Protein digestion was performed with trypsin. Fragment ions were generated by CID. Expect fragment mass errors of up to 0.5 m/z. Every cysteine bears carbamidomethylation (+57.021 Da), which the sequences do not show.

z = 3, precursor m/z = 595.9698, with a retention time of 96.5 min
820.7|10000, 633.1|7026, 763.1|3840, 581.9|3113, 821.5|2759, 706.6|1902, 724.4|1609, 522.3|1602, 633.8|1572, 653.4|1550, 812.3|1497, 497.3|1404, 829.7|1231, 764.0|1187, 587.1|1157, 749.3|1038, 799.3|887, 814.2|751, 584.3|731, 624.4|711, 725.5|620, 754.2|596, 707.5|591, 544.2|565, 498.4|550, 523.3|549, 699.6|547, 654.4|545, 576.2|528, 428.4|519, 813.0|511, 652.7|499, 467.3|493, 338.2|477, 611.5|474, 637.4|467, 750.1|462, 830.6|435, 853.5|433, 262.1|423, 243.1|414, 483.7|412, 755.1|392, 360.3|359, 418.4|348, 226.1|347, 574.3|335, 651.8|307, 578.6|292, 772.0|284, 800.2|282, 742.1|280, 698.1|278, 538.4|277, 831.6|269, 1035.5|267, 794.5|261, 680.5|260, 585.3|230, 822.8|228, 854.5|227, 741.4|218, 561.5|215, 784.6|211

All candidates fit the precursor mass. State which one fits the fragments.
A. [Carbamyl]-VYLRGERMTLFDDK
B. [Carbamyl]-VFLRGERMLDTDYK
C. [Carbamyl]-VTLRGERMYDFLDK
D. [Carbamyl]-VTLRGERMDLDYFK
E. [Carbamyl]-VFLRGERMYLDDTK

Answer: C, [Carbamyl]-VTLRGERMYDFLDK.

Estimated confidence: fairly high, 85%
Annotation:
  226.1 b2-H2O
  262.1 y2
  428.4 b7^2
  522.3 y4
  523.3 y4 isotope
  544.2 y8^2
  633.1 b10^2
  706.6 b11^2 or y11-H2O^2
  763.1 b12^2
  772.0 y12^2
  820.7 b13^2